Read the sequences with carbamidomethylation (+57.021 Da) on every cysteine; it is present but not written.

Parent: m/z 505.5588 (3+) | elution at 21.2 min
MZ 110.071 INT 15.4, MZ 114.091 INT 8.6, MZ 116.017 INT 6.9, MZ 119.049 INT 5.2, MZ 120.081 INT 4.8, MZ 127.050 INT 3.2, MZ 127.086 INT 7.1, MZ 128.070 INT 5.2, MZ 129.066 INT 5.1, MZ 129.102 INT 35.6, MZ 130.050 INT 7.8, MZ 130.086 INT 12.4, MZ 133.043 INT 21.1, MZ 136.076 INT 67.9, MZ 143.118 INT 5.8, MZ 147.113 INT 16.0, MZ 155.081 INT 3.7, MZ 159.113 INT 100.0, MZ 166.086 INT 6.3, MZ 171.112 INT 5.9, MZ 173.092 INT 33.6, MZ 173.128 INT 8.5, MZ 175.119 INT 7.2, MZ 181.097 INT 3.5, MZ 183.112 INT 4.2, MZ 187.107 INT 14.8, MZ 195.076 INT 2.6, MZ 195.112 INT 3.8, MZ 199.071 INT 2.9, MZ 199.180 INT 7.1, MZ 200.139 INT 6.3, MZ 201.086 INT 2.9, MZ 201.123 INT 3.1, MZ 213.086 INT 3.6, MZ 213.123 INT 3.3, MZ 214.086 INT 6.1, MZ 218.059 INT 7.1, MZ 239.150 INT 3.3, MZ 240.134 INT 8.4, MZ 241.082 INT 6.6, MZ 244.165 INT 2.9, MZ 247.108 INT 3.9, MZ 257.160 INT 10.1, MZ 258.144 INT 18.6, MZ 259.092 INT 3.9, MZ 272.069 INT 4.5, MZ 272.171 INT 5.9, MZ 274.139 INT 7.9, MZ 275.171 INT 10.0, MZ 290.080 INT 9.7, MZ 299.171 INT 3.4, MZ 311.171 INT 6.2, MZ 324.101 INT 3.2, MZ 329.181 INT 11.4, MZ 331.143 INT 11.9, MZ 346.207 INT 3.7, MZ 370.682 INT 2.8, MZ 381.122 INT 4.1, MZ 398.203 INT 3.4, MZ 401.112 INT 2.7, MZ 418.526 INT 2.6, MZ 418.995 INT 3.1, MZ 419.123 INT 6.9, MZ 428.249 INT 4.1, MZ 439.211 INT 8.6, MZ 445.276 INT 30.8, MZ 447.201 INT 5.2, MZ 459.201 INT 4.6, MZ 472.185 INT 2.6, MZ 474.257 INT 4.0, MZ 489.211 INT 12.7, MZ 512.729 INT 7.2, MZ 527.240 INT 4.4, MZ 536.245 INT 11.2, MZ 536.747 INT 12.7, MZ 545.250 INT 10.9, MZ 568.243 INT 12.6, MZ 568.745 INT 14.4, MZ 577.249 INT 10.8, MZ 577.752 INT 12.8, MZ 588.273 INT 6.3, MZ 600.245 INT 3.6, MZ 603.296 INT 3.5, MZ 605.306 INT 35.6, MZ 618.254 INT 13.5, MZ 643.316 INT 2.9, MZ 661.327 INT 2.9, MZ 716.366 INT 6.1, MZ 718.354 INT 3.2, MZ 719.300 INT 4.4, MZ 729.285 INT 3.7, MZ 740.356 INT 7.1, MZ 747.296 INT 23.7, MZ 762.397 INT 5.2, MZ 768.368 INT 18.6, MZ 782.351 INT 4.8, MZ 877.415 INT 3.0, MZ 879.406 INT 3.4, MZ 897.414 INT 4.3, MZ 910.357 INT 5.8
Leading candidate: KAECEEYCGLQK
Confidence: 99%
Matched intensity: 45%
Bond coverage: 9 of 11
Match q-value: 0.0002
Protein's organism: Sparus aurata
Precursor neutral mass: 1513.655 Da
Fragment assignments:
* 147.113 = y1+
* 275.171 = y2+
* 445.276 = y4+
* 605.306 = y5+
* 768.368 = y6+
* 897.414 = y7+
* 200.139 = b2+
* 329.181 = b3+
* 489.211 = b4+
* 618.254 = b5+
* 747.296 = b6+
* 910.357 = b7+
* 129.102 = y1-H2O+
* 130.086 = y1-NH3+
* 257.160 = y2-H2O+
* 258.144 = y2-NH3+
* 428.249 = y4-NH3+
* 588.273 = y5-NH3+
* 879.406 = y7-H2O+
* 183.112 = b2-NH3+
* 311.171 = b3-H2O+
* 472.185 = b4-NH3+
* 600.245 = b5-H2O+
* 729.285 = b6-H2O+
* 719.300 = a6+
* 299.171 = int. GLQ
* 331.143 = int. CGL
* 381.122 = int. YCG
* 401.112 = int. ECE-H2O
* 419.123 = int. ECE
* 459.201 = int. CGLQ
* 133.043 = imm C(cam)
* 136.076 = imm Y

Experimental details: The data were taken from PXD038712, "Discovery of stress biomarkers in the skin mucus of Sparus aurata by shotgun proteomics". The sample analysed here came from Sparus aurata. The sample: material: skin mucus; treatment: hypoxia. Peptides were produced with trypsin as the protease. Analysis was carried out on Q Exactive.